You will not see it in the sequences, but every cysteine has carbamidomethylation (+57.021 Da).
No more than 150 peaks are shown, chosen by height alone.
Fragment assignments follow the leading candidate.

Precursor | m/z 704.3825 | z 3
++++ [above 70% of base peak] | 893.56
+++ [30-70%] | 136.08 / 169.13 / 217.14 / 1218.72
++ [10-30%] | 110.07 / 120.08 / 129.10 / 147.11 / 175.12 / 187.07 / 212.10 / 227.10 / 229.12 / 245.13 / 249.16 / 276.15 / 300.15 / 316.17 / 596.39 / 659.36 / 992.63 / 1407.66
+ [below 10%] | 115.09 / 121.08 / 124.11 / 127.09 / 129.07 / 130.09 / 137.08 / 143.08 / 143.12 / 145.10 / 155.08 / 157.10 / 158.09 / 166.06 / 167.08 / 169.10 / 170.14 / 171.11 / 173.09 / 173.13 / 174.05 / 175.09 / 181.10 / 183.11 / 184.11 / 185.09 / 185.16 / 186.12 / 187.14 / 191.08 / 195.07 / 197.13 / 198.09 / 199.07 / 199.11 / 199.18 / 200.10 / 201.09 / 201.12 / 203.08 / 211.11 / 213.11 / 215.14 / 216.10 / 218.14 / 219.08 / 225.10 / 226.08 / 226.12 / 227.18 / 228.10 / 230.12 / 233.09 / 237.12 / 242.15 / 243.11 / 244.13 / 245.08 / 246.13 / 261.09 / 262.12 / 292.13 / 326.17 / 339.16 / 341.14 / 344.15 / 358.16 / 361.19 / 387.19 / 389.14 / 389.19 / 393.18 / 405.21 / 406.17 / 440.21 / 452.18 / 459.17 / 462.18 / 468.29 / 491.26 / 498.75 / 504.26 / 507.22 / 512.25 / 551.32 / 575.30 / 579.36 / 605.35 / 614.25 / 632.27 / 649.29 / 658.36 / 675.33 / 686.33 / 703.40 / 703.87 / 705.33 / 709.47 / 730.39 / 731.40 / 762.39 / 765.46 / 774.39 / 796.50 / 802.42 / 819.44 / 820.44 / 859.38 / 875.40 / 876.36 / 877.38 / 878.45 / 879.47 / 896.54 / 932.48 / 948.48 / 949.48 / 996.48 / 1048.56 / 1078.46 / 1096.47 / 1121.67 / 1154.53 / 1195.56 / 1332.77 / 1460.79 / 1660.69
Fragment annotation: y1 = 147.11; y5 = 596.39; y6 = 709.47; y7 = 796.50; y8 = 893.56; y9 = 992.63; y10 = 1121.67; y11 = 1218.72; y12 = 1332.77; b2 = 245.13; b3 = 316.17; y1-H2O = 129.10; y1-NH3 = 130.09; y5-NH3 = 579.36; a2 = 217.14; internal AAT-H2O = 226.12; internal AAT = 244.13; internal PEV = 326.17; internal NPE = 341.14; internal TYQ = 393.18; internal YQN = 406.17; internal NPEV = 440.21; internal TYQN = 507.22; internal PSLPR = 551.32; immonium Y = 136.08; immonium Y isotope = 137.08; a2 isotope = 218.14; b2 isotope = 246.13
Best match: LMAATYQNPEVPSLPRPVK, very high, 99%
Modified residues: none
Molecular formula: C95H155N25O27S
Monoisotopic mass: 2110.1245 Da
Precursor mass error: +0.6 ppm
Intensity explained: 37%
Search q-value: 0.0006
Protein's organism: Spodoptera frugiperda
Stretches of unproven order: L1-M2, A4-Q7, P15-V18

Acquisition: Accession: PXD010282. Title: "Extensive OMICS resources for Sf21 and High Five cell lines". The study's record names Spodoptera frugiperda and Trichoplusia ni. Digestion of the proteins employed trypsin. Where isotope peaks gave a fragment's charge, it was converted to its singly charged m/z.